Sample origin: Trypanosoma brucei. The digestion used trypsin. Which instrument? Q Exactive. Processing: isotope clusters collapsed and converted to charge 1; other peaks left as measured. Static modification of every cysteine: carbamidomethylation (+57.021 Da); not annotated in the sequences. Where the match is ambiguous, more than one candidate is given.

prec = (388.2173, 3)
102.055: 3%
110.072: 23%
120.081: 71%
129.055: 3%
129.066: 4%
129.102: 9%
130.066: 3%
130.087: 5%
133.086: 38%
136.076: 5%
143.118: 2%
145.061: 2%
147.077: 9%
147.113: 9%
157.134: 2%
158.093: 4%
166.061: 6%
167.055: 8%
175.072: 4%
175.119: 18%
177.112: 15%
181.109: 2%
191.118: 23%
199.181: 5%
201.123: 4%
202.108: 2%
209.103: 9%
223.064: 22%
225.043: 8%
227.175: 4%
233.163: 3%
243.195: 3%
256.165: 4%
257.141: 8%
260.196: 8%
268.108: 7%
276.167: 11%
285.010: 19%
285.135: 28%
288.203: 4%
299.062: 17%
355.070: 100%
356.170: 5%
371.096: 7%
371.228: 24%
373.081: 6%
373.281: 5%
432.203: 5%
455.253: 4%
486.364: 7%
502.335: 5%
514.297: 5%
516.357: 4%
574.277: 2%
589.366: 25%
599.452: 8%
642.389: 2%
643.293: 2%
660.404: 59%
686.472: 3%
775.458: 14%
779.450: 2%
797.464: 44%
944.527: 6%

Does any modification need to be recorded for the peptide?
No modifications to list.

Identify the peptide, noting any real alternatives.
1. AFFHASIITR, probability 99%

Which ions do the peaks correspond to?
110.072 imm. H | 120.081 imm. F | 158.093 y1-NH3 | 175.119 y1 | 191.118 a2 | 276.167 y2 | 356.170 internal-FHA | 432.203 internal-FFH | 502.335 y4 | 574.277 b5 | 589.366 y5 | 642.389 y6-H2O | 643.293 b6-H2O | 660.404 y6 | 779.450 y7-H2O | 797.464 y7 | 944.527 y8

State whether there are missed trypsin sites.
Zero.

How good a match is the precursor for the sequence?
theoretical_mz=388.2171; error=+0.5 ppm.